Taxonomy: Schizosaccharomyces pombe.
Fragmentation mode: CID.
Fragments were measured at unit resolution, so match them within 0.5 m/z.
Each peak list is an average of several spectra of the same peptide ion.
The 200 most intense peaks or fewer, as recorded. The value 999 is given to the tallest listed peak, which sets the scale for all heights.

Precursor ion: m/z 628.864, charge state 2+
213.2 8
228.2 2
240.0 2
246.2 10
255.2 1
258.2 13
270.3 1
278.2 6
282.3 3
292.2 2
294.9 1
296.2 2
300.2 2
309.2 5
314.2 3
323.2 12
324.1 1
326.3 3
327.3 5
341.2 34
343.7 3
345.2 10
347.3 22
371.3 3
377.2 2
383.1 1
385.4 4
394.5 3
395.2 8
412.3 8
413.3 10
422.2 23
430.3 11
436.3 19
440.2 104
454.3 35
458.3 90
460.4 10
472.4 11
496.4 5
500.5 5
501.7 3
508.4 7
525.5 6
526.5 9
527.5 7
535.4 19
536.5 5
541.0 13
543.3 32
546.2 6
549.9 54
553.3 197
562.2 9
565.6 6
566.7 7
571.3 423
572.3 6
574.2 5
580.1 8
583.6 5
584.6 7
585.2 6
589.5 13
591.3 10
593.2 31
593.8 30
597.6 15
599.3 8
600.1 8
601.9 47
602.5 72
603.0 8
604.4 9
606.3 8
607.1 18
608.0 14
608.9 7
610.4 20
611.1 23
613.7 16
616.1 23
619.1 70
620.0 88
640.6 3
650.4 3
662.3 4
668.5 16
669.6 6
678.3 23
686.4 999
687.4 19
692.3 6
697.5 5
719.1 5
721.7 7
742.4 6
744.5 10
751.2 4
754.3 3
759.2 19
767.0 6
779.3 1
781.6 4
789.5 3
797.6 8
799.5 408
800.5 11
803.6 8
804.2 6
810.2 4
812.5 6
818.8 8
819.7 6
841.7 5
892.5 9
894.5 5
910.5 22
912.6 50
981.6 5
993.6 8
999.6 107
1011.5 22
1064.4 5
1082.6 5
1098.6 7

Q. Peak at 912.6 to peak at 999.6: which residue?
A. Between the peaks lies a gap of 87.0, matching serine (S), for which the residue mass is 87.0.

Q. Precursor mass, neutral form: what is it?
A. Mass (neutral) 1255.713 Da, computed as (m/z − 1.00728) × 2.

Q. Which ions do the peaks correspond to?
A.
| m/z | ion |
|---|---|
| 347.3 | y_3 |
| 440.2 | b_5-H2O |
| 458.3 | b_5 |
| 543.3 | a_6 |
| 549.9 | y_10++ |
| 553.3 | b_6-H2O |
| 571.3 | b_6 |
| 572.3 | b_6 isotope |
| 620.0 | precursor-H2O++ |
| 686.4 | y_6 |
| 687.4 | y_6 isotope |
| 799.5 | y_7 |
| 800.5 | y_7 isotope |
| 910.5 | b_9 |
| 912.6 | y_8 |
| 999.6 | y_9 |
| 1011.5 | b_10 |

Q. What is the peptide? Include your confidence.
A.
1. SAVSLLPELTAR (99%)